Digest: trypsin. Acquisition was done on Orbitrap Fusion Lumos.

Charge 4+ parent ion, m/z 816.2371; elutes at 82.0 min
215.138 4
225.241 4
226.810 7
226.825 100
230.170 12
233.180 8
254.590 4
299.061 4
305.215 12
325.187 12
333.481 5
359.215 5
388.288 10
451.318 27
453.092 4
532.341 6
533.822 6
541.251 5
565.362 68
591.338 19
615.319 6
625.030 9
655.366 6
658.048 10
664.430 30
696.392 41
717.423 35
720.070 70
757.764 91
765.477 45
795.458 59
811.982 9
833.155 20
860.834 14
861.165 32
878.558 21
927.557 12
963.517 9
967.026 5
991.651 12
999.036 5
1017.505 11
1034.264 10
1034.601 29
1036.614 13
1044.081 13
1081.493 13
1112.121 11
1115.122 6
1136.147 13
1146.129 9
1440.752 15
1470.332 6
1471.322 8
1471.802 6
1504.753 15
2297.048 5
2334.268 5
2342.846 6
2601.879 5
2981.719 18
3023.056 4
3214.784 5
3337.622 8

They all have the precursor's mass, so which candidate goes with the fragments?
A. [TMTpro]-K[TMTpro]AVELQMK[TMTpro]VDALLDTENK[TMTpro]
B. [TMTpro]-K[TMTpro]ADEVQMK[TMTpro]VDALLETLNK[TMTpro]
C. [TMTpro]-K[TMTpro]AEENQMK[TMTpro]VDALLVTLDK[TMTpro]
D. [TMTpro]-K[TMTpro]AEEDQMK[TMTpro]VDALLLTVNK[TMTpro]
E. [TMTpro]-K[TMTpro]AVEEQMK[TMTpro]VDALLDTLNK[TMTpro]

[TMTpro]-K[TMTpro]AEEDQMK[TMTpro]VDALLLTVNK[TMTpro], choice D. Ion types: b and y; matched: 4 for A, 2 for B, 2 for C, 19 for D and 2 for E.

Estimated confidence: 0.99
Ion assignments: 451.32 [y1] | 565.36 [y2] | 664.43 [y3] | 765.48 [y4] | 878.56 [y5] | 991.65 [y6] | 533.82 [b4^2] | 591.34 [b5^2] | 655.37 [b6^2] | 1440.75 [b7] | 625.03 [b8^3] | 658.05 [b9^3] | 1044.08 [b10^2] | 696.39 [b10^3] | 720.07 [b11^3] | 1136.15 [b12^2] | 757.76 [b12^3] | 795.46 [b13^3] | 833.16 [b14^3] | 811.98 [parent-NH3^4] | 215.14 [LT internal] | 305.22 [cleaved tag]